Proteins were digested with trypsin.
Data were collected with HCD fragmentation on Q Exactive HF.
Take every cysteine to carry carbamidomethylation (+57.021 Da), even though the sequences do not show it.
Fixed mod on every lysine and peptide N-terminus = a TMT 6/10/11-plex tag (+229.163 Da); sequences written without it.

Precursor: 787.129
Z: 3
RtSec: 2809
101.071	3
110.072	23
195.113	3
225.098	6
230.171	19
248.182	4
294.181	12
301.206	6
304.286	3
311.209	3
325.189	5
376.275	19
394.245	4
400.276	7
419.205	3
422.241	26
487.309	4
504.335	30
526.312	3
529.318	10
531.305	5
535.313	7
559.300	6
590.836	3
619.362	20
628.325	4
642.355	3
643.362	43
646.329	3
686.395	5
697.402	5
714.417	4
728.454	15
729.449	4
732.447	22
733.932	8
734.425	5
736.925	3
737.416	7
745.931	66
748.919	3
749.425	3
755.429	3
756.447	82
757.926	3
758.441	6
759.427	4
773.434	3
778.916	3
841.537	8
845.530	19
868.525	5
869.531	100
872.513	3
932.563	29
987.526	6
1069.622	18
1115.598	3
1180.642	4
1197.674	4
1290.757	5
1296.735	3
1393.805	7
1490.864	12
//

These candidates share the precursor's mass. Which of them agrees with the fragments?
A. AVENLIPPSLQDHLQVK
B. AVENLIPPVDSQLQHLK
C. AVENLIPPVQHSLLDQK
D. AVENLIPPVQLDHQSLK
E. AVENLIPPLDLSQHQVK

C (AVENLIPPVQHSLLDQK). Tally of matched b and y ions: 12 for A, 13 for B, 23 for C, 16 for D and 13 for E.

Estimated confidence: very high, 99%
Peaks accounted for:
- imm(Q), 101.071
- imm(H), 110.072
- int. PP, 195.113
- int. HS, 225.098
- tag ion, 230.171
- int. PPV, 294.181
- b1, 301.206
- int. PVQ, 325.189
- y1, 376.275
- b2, 400.276
- int. PPVQ, 422.241
- y2-NH3, 487.309
- y2, 504.335
- y7-H2O++, 526.312
- b3, 529.318
- y7++, 535.313
- int. PPVQH, 559.300
- y8-NH3++, 590.836
- y3, 619.362
- b4, 643.362
- int. PPVQHS, 646.329
- y10++, 697.402
- b11++, 714.417
- a5, 728.454
- y4, 732.447
- y11-H2O++, 736.925
- y11-NH3++, 737.416
- y11++, 745.931
- b12-H2O++, 748.919
- b12-NH3++, 749.425
- b5, 756.447
- b12++, 757.926
- a6, 841.537
- y5, 845.530
- b6, 869.531
- y6, 932.563
- y7, 1069.622
- y8-NH3, 1180.642
- y8, 1197.674
- b10, 1290.757
- y9, 1296.735
- y10, 1393.805
- y11, 1490.864